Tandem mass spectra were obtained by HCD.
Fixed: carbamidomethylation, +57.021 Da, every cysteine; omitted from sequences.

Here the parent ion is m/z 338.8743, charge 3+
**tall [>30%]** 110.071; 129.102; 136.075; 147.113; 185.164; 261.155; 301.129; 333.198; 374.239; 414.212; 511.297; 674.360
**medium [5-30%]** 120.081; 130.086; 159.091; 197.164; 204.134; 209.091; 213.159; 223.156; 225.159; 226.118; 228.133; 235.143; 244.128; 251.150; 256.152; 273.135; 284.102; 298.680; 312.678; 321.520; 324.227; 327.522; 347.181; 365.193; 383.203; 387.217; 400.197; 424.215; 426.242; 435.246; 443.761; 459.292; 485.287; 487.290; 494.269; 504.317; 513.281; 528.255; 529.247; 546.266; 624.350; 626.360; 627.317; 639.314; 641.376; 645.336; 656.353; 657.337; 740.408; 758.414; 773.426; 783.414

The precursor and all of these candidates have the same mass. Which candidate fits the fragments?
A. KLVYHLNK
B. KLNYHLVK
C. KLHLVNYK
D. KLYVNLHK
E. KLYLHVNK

Answer: A (KLVYHLNK).

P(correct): 0.99
Ion assignments:
ion	m/z
y5	674.360
internal-LV-CO	185.164
imm(H)	110.071
y1-H2O	129.102
p-NH3³⁺	333.198
y3	374.239
imm(Y)	136.075
internal-YH	301.129
y4	511.297
y2	261.155
internal-YHL	414.212
y1	147.113
y6	773.426
y7²⁺	443.761
y6²⁺	387.217
y1-NH3	130.086
internal-VYH	400.197
b3-NH3	324.227
internal-LV	213.159
internal-HL	251.150
b2-NH3	225.159
y4²⁺	256.152
internal-LVYH	513.281
b5-NH3²⁺	312.678
b4-NH3	487.290
y2-NH3	244.128
internal-YHLN	528.255
y5-NH3	657.337
b5-NH3	624.350
internal-YH-CO	273.135
b4	504.317
y7-NH3²⁺	435.246
b7-NH3²⁺	426.242
internal-HL-CO	223.156
internal-HLN	365.193
b5	641.376
y4-NH3	494.269
internal-LN	228.133